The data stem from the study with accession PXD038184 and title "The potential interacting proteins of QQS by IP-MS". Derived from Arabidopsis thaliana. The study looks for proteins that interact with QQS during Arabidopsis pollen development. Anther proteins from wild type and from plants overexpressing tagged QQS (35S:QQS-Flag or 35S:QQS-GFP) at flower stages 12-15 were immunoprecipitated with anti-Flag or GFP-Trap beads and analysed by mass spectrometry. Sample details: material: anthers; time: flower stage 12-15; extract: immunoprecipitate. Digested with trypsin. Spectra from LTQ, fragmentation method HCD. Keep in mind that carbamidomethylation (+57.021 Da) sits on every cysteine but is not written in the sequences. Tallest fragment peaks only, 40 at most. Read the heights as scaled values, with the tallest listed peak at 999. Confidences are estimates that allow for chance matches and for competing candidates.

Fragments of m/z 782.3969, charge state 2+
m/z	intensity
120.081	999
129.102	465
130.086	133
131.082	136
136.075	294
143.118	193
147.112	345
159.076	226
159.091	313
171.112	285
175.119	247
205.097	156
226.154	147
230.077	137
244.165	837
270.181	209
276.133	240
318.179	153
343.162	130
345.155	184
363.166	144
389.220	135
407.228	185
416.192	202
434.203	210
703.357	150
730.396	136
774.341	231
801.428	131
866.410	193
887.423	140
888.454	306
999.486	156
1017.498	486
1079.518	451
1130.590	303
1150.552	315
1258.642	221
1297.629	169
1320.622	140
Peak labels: 147.112 -> y(1)+ +K | 244.165 -> y(2)+ +P | 407.228 -> y(3)+ +Y | 801.428 -> y(7)+ | 888.454 -> y(8)+ +S | 1017.498 -> y(9)+ +E | 1130.590 -> y(10)+ +I | 1258.642 -> y(12)+ +GA | 703.357 -> y(13)++ +F | 159.076 -> b(2)+ +SA | 363.166 -> b(4)+ +FG | 434.203 -> b(5)+ +A | 1320.622 -> b(13)+ | 129.102 -> y(1)-H2O+ | 130.086 -> y(1)-NH3+ | 226.154 -> y(2)-H2O+ | 389.220 -> y(3)-H2O+ | 999.486 -> y(9)-H2O+ | 345.155 -> b(4)-H2O+ | 416.192 -> b(5)-H2O+ | 131.082 -> a(2)+ | 205.097 -> int. FG | 276.133 -> int. AFG | 120.081 -> imm(F) | 136.075 -> imm(Y)
Suggested sequence: SAFGAIESGHSLYPK
Certainty: near certain, 99%
PTMs: none | Calculated mass: 1562.7729 Da | Explained intensity: 68% | Bonds covered: 10 of 14 | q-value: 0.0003 | Residues the ladder does not order: S1-A2, G9-L12